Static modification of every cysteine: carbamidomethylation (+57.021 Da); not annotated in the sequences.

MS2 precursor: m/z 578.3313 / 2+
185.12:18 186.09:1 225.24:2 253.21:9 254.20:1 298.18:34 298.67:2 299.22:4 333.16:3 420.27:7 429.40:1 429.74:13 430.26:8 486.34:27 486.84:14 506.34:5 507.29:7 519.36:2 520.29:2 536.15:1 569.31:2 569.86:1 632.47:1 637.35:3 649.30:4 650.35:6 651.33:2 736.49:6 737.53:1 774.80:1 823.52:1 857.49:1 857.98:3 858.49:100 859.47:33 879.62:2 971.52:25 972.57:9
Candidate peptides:
- AILPELVSADK [high, 99%]
Modifications: none
Calculated monoisotopic mass: 1154.6547 Da
Mass error: -5.7 ppm
Cleavages seen: 5 of 10
Protein's organism: Prymnesium parvum
Precursor neutral mass: 1154.648 Da
Assigned peaks:
185.12 18 b2
186.09 1 unassigned
225.24 2 unassigned
253.21 9 unassigned
254.20 1 unassigned
298.18 34 b3
298.67 2 unassigned
299.22 4 unassigned
333.16 3 y3
420.27 7 y4
429.40 1 unassigned
429.74 13 y8++
430.26 8 unassigned
486.34 27 y9++
486.84 14 unassigned
506.34 5 b5-H2O
507.29 7 b5-NH3
519.36 2 y5
520.29 2 unassigned
536.15 1 unassigned
569.31 2 unassigned
569.86 1 unassigned
632.47 1 unassigned
637.35 3 b6
649.30 4 unassigned
650.35 6 unassigned
651.33 2 unassigned
736.49 6 b7
737.53 1 b7 isotope
774.80 1 unassigned
823.52 1 b8
857.49 1 unassigned
857.98 3 unassigned
858.49 100 y8
859.47 33 y8 isotope
879.62 2 unassigned
971.52 25 y9
972.57 9 y9 isotope

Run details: Source organism: Prymnesium parvum. Cleavage enzyme: trypsin. Run on Orbitrap Fusion, fragmented with CID. Fragment masses are of low resolution, good to about 0.5 m/z.